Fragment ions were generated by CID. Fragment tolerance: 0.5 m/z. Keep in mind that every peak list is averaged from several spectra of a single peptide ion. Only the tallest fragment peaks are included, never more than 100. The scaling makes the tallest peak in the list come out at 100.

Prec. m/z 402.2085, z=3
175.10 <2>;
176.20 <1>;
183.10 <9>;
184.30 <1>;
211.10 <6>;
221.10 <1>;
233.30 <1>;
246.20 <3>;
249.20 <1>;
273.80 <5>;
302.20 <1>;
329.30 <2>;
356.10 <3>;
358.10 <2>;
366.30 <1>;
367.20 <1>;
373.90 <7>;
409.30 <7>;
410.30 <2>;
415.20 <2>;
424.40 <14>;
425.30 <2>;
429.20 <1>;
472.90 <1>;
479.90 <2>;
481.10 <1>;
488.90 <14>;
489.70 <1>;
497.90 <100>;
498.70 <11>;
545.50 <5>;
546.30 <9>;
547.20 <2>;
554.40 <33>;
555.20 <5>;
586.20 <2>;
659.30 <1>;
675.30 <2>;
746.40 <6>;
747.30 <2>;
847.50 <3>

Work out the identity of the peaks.
m/z 246.20: y(2)
m/z 409.30: y(3)
m/z 546.30: y(4)
m/z 273.80: y(4)++
m/z 675.30: y(5)
m/z 746.40: y(6)
m/z 373.90: y(6)++
m/z 847.50: y(7)
m/z 424.40: y(7)++
m/z 497.90: y(8)++
m/z 554.40: y(9)++
m/z 211.10: b(2)
m/z 358.10: b(3)
m/z 329.30: y(5)-H2O++
m/z 415.20: y(7)-H2O++
m/z 488.90: y(8)-H2O++
m/z 545.50: y(9)-H2O++
m/z 183.10: a(2)
m/z 410.30: y(3) 13C
m/z 547.20: y(4) 13C
m/z 747.30: y(6) 13C

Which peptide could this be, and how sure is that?
1. PLFTAEHYAR (0.99)

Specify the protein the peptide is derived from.
Ribosome maturation factor RimP (rimP, P0A8A8), residues 84 to 93.

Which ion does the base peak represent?
m/z 497.90 = y(8)++; the last 8 residues (FTAEHYAR), charge 2+.